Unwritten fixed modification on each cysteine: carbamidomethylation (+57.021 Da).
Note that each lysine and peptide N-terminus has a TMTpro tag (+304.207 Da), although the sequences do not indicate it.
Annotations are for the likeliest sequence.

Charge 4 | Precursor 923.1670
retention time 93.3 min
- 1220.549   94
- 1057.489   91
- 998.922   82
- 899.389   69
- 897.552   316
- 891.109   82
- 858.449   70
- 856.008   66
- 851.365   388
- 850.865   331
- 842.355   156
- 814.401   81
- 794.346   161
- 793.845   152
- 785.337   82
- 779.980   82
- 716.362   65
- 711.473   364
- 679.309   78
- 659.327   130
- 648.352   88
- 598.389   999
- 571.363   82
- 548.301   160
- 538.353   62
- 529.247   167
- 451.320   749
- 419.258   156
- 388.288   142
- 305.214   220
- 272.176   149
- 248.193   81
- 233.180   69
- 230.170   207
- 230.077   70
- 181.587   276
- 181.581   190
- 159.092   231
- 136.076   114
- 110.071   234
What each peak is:
| m/z | ion |
|---|---|
| 598.389 | y2 |
| 451.320 | y1 |
| 851.365 | b11²⁺+i |
| 711.473 | y3 |
| 850.865 | b11²⁺ |
| 897.552 | y4 |
| 110.071 | imm(H) |
| 159.092 | imm(W) |
| 305.214 | cleaved tag |
| 529.247 | b6²⁺ |
| 794.346 | b10²⁺+i |
| 548.301 | b2 |
| 842.355 | b11-NH3²⁺ |
| 419.258 | b1 |
| 793.845 | b10²⁺ |
| 136.076 | imm(Y) |
| 1220.549 | b7 |
| 1057.489 | b6 |
| 785.337 | b10-NH3²⁺ |
| 814.401 | b4 |
| 679.309 | b8²⁺ |
| 230.077 | ND internal |
| 899.389 | b12²⁺ |
First choice: NEHENEYHNDNPS(ph)EENDNNIWIFK
Estimated confidence: very high
Modifications: phosphorylation on S13 | Chemical formula: C144[13C]14H228N39[15N]4O57P | Calculated mass: 3688.6353 Da | Bonds covered: 13 of 23 | Measured neutral mass: 3688.639 Da | Residues whose order the peaks leave open: H3-E4, N5-E6, N9-D10, S13-I20

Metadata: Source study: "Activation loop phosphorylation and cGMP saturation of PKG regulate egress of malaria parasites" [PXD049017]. Organism: Plasmodium falciparum 3D7. The study examines how stimulation loop phosphorylation (T695) and cGMP binding regulate the Plasmodium falciparum cGMP-dependent protein kinase PKG during egress. Schizonts from a PKG-GFP control line and rapamycin-treated T695A and T695E mutant lines were synchronised with compound 2, released for 15 minutes, and profiled by TMTpro 18-plex phosphoproteomics. All conditions are mixed in each run. Experimental condition: strain: 3D7; material: schizonts; treatment: compound 2 for 2 h then washout for 15 min; extract: phosphopeptides (SMOAC TiO2 and Fe-NTA), high pH reversed-phase fraction; tmt mix: PKG-GFP control, pkg T695A and pkg T695E lines (rapamycin treated), 3 biological x 2 technical replicates; fraction: 4. The protein sample was treated with trypsin for digestion. Acquisition: HCD on Orbitrap Eclipse.